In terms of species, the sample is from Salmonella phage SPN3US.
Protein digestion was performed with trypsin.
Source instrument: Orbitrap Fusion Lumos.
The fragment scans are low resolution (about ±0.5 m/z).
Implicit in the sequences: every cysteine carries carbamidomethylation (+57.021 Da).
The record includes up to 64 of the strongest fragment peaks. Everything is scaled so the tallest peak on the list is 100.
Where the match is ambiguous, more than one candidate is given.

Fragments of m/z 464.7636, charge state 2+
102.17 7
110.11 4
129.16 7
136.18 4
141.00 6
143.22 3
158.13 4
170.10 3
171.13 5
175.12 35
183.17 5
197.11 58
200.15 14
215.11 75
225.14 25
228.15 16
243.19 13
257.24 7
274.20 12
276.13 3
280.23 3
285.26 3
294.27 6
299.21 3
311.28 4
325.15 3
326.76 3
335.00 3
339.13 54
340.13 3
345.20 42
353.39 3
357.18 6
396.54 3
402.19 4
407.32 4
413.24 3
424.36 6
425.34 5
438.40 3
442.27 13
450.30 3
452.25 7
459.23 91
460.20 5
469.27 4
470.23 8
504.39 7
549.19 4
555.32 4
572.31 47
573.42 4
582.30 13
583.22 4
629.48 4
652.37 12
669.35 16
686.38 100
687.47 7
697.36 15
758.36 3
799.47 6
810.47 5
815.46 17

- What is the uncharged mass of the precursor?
  Computed: 927.513 Da. Method: (m/z − 1.00728) × 2.

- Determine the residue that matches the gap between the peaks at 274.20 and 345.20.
  The gap is 71.00, which matches alanine (A), residue mass 71.04.

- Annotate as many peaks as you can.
  175.12 y1
274.20 y2
345.20 y3
459.23 y4
572.31 y5
686.38 y6
799.47 y7
243.19 b2
357.18 b3
470.23 b4
158.13 y1-17
555.32 y5-17
669.35 y6-17
225.14 b2-18
339.13 b3-18
452.25 b4-18
215.11 a2
442.27 a4 or y4-17
460.20 y4 M+1
573.42 y5 M+1
687.47 y6 M+1

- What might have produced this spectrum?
  ELNLNAVR
Est. probability: 99%
Other candidates: none in contention

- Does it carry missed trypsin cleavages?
  It has none.

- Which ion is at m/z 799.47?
  That's y7 at m/z 799.47, in other words the last 7 residues (LNLNAVR), charge 1+.

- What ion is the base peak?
  The m/z 686.38 peak is y6, meaning the last 6 residues (NLNAVR), charge 1+.